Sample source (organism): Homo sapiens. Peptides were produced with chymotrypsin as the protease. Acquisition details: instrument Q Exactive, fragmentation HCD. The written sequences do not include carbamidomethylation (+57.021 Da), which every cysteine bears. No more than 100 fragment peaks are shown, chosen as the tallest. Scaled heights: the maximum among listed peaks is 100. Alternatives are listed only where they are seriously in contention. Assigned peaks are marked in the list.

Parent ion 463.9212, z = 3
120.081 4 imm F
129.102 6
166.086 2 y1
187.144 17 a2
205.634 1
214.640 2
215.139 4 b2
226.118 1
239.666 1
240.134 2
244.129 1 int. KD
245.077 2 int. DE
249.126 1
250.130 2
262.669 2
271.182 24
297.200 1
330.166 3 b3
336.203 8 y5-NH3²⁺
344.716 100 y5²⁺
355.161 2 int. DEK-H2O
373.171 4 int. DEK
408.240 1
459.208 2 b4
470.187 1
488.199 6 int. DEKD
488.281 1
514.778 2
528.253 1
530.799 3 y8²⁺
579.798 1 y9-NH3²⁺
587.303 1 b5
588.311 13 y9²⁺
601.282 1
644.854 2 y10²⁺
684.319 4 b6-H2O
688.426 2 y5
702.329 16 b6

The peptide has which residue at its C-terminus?
Phenylalanine (F)

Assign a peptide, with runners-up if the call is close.
TLDEKDPRRLF, probability 0.99